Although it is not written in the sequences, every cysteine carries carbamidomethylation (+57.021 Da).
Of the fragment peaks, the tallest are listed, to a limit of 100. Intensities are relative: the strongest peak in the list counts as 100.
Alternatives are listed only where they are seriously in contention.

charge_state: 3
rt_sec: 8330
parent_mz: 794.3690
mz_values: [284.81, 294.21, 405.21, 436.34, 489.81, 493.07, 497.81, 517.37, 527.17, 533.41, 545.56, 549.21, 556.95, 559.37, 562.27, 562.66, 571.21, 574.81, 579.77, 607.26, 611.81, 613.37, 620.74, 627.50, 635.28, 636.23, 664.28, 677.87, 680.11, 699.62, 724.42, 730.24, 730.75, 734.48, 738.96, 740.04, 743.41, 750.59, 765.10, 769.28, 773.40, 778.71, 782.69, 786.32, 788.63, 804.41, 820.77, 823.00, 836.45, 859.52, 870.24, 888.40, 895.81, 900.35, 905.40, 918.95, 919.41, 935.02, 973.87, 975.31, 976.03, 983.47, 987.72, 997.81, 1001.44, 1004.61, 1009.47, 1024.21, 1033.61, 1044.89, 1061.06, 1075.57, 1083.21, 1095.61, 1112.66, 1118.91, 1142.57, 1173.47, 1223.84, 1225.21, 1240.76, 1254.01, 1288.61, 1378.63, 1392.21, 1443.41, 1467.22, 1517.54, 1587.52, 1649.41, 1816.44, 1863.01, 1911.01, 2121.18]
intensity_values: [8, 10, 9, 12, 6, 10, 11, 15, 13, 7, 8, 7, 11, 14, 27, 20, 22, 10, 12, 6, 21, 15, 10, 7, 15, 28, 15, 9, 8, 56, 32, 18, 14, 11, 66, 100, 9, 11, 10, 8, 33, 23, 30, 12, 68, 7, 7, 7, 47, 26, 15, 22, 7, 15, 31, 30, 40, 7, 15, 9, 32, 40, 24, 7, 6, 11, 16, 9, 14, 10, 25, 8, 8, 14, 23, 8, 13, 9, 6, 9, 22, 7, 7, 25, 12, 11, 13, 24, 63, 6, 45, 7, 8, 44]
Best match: YPGNLCAEVHQEFGDVEAAFK
Certainty: secure, 99%
PTMs: only the fixed ones | Elemental formula: C106H153N27O34S | Intensity explained: 50% | Protein match: 4-hydroxybenzoyl-CoA reductase, alpha subunit (hcrA, A0A975BW57) | Location: 148-168 | Protein's organism: Desulfonema magnum
Fragment assignments: 294.21 [y2], 436.34 [y4], 664.28 [y6], 836.45 [y8], 983.47 [y9], 1112.66 [y10], 556.95 [y10 2+], 1240.76 [y11], 620.74 [y11 2+], 738.96 [y13 2+], 493.07 [y13 3+], 919.41 [y16 2+], 975.31 [y17 2+], 2121.18 [y19], 1061.06 [y19 2+], 740.04 [y20 3+], 905.40 [b8], 1004.61 [b9], 571.21 [b10 2+], 635.28 [b11 2+], 699.62 [b12 2+], 773.40 [b13 2+], 859.52 [b15 2+], 973.87 [b17 2+], 1044.89 [b19 2+], 611.81 [y11-H2O 2+], 527.17 [b5-H2O], 888.40 [b8-NH3], 562.27 [b10-H2O 2+], 517.37 [a5], 788.63 [p-H2O 3+]

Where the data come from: The analysed material came from Desulfonema magnum str. Montpellier. Sample conditions: material: cells; medium: 4-hydroxybenzoate; extract: whole-cell lysate, in-solution tryptic digest (shotgun). enzyme=trypsin. MS used: Bruker Daltonics amaZon series. Fragment tolerance: 0.5 m/z.